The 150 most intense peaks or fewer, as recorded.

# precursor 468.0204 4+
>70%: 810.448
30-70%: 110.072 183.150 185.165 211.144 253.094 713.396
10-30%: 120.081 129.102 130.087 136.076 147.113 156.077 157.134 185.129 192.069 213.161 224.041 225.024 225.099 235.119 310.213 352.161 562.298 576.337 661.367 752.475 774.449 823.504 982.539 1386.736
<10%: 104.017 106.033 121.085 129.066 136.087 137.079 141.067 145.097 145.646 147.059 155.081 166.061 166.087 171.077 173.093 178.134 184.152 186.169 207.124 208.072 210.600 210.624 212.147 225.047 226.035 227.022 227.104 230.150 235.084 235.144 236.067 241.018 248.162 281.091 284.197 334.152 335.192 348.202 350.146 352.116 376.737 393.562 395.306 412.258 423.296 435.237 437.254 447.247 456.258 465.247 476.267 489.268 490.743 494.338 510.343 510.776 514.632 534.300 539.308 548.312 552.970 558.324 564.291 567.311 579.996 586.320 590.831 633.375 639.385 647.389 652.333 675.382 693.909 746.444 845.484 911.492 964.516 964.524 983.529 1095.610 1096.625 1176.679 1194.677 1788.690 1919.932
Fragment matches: y1 = 147.113 | y2 = 248.162 | y3 = 335.192 | y6 = 576.337 | y7 = 713.396 | y8 = 810.448 | y9 = 911.492 | y9 2+ = 456.258 | y10 = 982.539 | y11 = 1095.610 | y11 2+ = 548.312 | y12 = 1194.677 | y15 3+ = 514.632 | y16 3+ = 552.970 | b2 = 213.161 | b4 = 465.247 | b5 = 562.298 | b6 = 675.382 | b7 = 774.449 | y1-H2O = 129.102 | y1-NH3 = 130.087 | y2-H2O = 230.150 | y6-H2O = 558.324 | y9-H2O 2+ = 447.247 | y10-H2O = 964.524 | y11-H2O 2+ = 539.308 | y12-H2O = 1176.679 | y14-H2O 2+ = 693.909 | a2 = 185.165 | a4 = 437.254 | a5 = 534.300 | a6 = 647.389 | int(GA) = 129.066 | int(AT-CO) = 145.097 | int(AT-H2O) = 155.081 | int(IA-CO) = 157.134 | int(AT) = 173.093 | int(PL-CO) = 183.150 | int(IA) = 185.129 | int(HP-CO) = 207.124 | int(PL) = 211.144 | int(DH-CO) = 225.099 | int(HP) = 235.119 | int(DH) = 253.094 | int(VIA) = 284.197 | int(PLV) = 310.213 | int(HPL) = 348.202 | int(DHP) = 350.146 | int(VDH) = 352.161 | int(PLVI) = 423.296 | int(PLVIA) = 494.338 | imm(H) = 110.072 | int(PL-CO) isotope = 184.152 | a2 isotope = 186.169 | int(PL) isotope = 212.147
Peptide: LVDHPLVIATPHLGASTK
ID confidence: very strong, 99%
Matched intensity: 70% | Cleavages seen: 14 of 17 | Protein match: D-3-phosphoglycerate dehydrogenase (serA, P35136) | Protein's organism: Bacillus subtilis | Neutral mass: 1868.052 Da | Residues whose order the peaks leave open: L1-V2, L13-A15

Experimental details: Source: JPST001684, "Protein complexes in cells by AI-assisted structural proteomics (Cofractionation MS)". This one is from Bacillus subtilis subsp. subtilis str. 168. Conditions of this sample: strain: 168. The enzyme used for digestion was trypsin. The data come from Q Exactive.